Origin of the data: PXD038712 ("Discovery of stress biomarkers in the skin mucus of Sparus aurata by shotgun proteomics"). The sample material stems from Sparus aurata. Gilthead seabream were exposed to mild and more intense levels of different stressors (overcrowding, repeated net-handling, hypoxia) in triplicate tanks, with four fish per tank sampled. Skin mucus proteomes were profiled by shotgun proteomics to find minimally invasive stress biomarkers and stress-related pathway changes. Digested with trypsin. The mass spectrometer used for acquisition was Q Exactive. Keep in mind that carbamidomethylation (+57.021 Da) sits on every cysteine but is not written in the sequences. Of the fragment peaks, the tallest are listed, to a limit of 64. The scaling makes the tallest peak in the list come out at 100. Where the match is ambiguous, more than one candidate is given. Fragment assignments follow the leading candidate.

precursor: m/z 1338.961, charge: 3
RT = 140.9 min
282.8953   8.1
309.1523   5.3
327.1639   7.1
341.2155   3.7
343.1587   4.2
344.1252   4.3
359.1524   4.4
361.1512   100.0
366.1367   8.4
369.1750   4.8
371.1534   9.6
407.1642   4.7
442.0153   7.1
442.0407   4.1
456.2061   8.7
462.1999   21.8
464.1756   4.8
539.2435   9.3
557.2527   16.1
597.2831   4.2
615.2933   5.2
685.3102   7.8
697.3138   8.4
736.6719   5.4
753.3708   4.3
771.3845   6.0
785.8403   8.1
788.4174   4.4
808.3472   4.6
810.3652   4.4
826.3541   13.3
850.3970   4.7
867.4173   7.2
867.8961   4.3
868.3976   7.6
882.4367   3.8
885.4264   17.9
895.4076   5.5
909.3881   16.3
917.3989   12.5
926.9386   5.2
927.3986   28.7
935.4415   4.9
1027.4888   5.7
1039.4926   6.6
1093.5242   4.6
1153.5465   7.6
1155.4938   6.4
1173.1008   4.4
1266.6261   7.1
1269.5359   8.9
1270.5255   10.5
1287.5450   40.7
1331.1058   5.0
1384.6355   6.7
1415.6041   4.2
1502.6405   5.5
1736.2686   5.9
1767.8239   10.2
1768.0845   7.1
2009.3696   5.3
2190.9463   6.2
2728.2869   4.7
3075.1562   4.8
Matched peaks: 361.1512 is y3 +PMN | 462.1999 is y4 +T | 917.3989 is y8 | 1287.5450 is y12 | 1415.6041 is y13 +Q | 1502.6405 is y14 +S | 771.3845 is b8 | 885.4264 is b9 +N | 1039.4926 is b11 +PG | 1153.5465 is b12 +N | 1266.6261 is b13 +L | 1767.8239 is b18 | 2728.2869 is b27 | 344.1252 is y3-NH3 | 1269.5359 is y12-H2O | 1270.5255 is y12-NH3 | 753.3708 is b8-H2O | 867.4173 is b9-H2O | 868.3976 is b9-NH3 | 309.1523 is internal-PTQ-H2O | 327.1639 is internal-PTQ | 343.1587 is internal-NLD | 359.1524 is internal-TQE | 369.1750 is internal-SPSP | 371.1534 is internal-PEGS | 456.2061 is internal-PTQE | 557.2527 is internal-PTQET
What it could be:
1) ISPSPSTTNPGNLDEGSLTTTESLLSQPEGSPTQETPMN | good
Bond coverage: 12 of 38 | Protein's organism: Sparus aurata | Observed mass: 4013.861 Da